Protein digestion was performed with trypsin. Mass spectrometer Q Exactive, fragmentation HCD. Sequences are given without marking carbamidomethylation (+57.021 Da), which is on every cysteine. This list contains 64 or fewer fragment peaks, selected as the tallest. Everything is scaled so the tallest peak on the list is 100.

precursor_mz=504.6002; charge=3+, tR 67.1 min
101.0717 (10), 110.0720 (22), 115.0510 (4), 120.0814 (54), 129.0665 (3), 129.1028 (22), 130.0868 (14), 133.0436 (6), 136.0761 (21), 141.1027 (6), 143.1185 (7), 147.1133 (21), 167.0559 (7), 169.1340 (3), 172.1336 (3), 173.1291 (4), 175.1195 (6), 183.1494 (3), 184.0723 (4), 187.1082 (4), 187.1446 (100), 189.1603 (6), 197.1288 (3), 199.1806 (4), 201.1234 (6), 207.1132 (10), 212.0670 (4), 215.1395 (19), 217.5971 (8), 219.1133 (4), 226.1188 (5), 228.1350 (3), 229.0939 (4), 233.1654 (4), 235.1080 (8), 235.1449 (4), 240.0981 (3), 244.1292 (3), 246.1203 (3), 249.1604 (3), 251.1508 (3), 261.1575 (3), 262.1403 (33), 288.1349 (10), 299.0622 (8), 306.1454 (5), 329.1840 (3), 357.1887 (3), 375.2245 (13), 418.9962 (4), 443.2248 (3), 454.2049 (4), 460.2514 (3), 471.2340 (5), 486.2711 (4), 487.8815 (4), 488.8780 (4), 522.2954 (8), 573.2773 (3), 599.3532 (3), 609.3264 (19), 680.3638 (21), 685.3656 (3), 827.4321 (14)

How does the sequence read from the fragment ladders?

The precursor, m/z 504.6002 with charge state 3+, has neutral mass 1510.779 Da.

y-ion series, C-terminus onward, starting at 19.018 (water plus a proton):
y1 147.1133: +128.0955 = K
y2 262.1403: +115.0270 = D
y3 375.2245: +113.0842 = L/I
y4 522.2954: +147.0709 = F
y5 609.3264: +87.0310 = S
y6 680.3638: +71.0374 = A
y7 827.4321: +147.0683 = F
MH+ minus the last y ion: 684.35 = a gap, left open

b ions in order from the N-terminus, measured from a proton (1.007):
b2 215.1395: +214.1322 = perhaps L/I + T (order unknown)
b3 329.1840: +114.0445 = N
b4 443.2248: +114.0408 = N
b ion 685.3656: +242.1408 = perhaps E + L/I, or K + N (order unknown)

That gives (214.1322 Da)NN(242.1408 Da)FASFLDK; these steps do not settle the rest. Leu and Ile weigh the same, so both are written L.

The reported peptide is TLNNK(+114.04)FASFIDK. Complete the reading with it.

- TL: calculated 214.132, observed 214.1322
- K(+114.04): calculated 242.138, observed 242.1408
Peptide mass: 1510.778 Da (calculated).

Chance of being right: 99%
Interpreted peaks: 120.0814 (imm F) | 129.1028 (y1-H2O) | 130.0868 (y1-NH3) | 147.1133 (y1) | 187.1446 (a2) | 197.1288 (b2-H2O) | 207.1132 (int(SF-CO)) | 215.1395 (b2) | 219.1133 (int(FA)) | 228.1350 (int(LN)) | 229.0939 (int(NN)) | 235.1080 (int(SF)) | 244.1292 (y2-H2O) | 262.1403 (y2) | 288.1349 (int(FAS-H2O)) | 306.1454 (int(FAS)) | 329.1840 (b3) | 357.1887 (int(NK(+114.04))) | 375.2245 (y3) | 443.2248 (b4) | 471.2340 (int(NNK(+114.04))) | 522.2954 (y4) | 609.3264 (y5) | 680.3638 (y6) | 685.3656 (b5) | 827.4321 (y7)